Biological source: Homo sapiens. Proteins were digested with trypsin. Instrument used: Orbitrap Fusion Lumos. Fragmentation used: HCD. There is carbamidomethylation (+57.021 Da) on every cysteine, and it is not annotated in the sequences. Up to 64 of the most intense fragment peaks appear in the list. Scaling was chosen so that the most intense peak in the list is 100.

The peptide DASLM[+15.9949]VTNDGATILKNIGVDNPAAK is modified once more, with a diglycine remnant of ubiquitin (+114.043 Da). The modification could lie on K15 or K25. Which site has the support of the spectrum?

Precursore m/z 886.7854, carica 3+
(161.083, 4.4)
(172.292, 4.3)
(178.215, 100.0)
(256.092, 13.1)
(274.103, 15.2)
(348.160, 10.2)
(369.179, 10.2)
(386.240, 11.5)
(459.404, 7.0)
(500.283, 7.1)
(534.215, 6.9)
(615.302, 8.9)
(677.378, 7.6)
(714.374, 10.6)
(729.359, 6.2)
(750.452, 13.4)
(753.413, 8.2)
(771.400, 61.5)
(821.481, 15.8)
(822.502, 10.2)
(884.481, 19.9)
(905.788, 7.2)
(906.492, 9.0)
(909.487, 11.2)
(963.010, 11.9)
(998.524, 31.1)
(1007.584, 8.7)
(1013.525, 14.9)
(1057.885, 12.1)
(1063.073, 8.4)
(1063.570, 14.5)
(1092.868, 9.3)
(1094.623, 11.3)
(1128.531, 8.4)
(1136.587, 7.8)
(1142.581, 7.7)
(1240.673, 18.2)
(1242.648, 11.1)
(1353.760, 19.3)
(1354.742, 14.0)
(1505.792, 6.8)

Localized to K15: DASLM[+15.9949]VTNDGATILK[+114.0429]NIGVDNPAAK. y4 at 386.240, y8 at 771.400 and y9 at 884.481: consistent with K15, not with K25.

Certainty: firm, 99%
Annotation:
m/z 256.092: b3-H2O
m/z 274.103: b3
m/z 348.160: int(SLM[+15.9949])
m/z 369.179: b4-H2O
m/z 386.240: y4
m/z 500.283: y5
m/z 534.215: b5
m/z 615.302: y6
m/z 677.378: y12(2+)
m/z 714.374: y7
m/z 771.400: y8
m/z 884.481: y9
m/z 963.010: y18(2+)
m/z 998.524: y10
m/z 1013.525: y19(2+)
m/z 1063.073: y20(2+)
m/z 1063.570: y20(2+) isotope
m/z 1128.531: b21-NH3(2+)
m/z 1136.587: y21(2+)
m/z 1240.673: y11
m/z 1353.760: y12